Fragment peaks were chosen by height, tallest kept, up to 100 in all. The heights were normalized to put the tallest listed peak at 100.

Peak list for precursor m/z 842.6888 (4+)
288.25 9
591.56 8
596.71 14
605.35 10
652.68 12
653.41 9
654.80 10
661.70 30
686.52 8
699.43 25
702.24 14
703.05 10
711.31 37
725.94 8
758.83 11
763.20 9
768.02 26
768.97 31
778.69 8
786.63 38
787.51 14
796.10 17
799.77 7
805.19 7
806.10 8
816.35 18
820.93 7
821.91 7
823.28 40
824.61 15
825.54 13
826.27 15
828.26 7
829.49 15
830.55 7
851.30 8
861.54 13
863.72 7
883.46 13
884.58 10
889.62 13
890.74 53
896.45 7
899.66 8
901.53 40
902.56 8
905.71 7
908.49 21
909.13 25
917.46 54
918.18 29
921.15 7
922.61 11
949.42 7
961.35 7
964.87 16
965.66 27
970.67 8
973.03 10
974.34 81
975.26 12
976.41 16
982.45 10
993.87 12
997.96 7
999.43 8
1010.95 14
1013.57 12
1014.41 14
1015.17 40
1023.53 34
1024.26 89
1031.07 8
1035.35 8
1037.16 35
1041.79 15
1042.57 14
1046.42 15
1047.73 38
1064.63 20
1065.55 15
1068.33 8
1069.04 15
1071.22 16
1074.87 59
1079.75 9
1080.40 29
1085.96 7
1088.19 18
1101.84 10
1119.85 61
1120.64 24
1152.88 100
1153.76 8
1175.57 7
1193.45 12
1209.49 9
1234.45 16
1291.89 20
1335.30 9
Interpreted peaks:
b10^2: 605.35
y11^2 or b11^2: 661.70
y6: 699.43
b12^2 or y12^2: 711.31
b20^3: 768.97
y7: 786.63
y7+i: 787.51
y14^2: 796.10
b21^3: 823.28
b15^2: 889.62
b23^3: 890.74
y8: 901.53
y8+i: 902.56
y16^2: 917.46
b16^2: 918.18
y17^2: 974.34
y25^3: 976.41
b8: 982.45
b26^3: 999.43
y18^2: 1023.53
b18^2: 1024.26
b27^3: 1037.16
y27^3: 1047.73
y9: 1064.63
y9+i: 1065.55
b28^3: 1074.87
y19^2: 1080.40
b19^2: 1088.19
b20^2: 1152.88
y10-18: 1175.57
b10: 1209.49
b21^2: 1234.45
b22^2: 1291.89
b23^2: 1335.30
Best hit: LNTIM(ox)DYDKVLVLDQGLVKEYDSPDNLLK
Estimated confidence: 99%
Modifications: oxidation on M5
Mass error: -0.2 ppm
Matched intensity: 56%
Backbone bonds with an ion: 18 of 28
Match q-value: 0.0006
Neutral mass: 3366.726 Da

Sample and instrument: The biological source of the sample is Magallana gigas. The sample: material: gill mitochondria. The sample was digested using trypsin. Note that fragmentation was by CID. Fragment tolerance: 0.5 m/z.